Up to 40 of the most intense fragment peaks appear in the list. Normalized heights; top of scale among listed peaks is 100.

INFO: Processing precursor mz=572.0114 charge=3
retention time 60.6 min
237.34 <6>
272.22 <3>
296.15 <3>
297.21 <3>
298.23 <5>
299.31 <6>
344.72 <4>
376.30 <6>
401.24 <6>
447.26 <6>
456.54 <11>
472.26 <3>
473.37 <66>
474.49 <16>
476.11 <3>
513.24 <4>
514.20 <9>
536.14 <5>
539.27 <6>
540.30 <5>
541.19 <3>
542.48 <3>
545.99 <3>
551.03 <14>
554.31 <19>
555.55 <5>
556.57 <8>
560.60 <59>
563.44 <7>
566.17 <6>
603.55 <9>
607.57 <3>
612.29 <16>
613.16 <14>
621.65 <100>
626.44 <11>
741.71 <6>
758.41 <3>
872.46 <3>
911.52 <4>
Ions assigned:
376.30  y1
473.37  y2
237.34  y2++
560.60  y3
344.72  y4++
626.44  b4
911.52  b6
456.54  b6++
514.20  b7++
621.65  b9++
542.48  y3-H2O
612.29  b9-H2O++
474.49  y2 13C
Proposed peptide: (+229.16)-AVLIDK(+42.01)DQSPK(+229.16)
Confidence: almost certain
Lower-ranked matches: -
Mods: a TMT 6/10/11-plex tag on the N-terminus, acetylation on K6 and a TMT 6/10/11-plex tag on K11; Molecular formula: C71[13C]8H134N16[15N]2O23; Calculated monoisotopic mass: 1713.0078 Da; Mass error: +2.6 ppm; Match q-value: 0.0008; Protein match: 3-hydroxyisobutyryl-CoA hydrolase, mitochondrial (HIBCH, Q6NVY1); Position in protein: 348-358

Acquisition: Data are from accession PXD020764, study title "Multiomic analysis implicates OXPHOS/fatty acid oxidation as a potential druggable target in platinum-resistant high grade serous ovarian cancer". In terms of species, the sample is from Homo sapiens. Conditions of this sample: material: cells; health: high grade serous ovarian cancer; extract: acetyl-lysine peptide enrichment (acetylome); multiplexed conditions: cell line pairs (platinum-sensitive and resistant), carboplatin 8 h, 24 h or vehicle, plus bridge channel. Cleaved with trypsin. How were the spectra acquired? On Orbitrap Fusion, using CID. Low-resolution MS/MS; allow 0.5 m/z on fragment masses.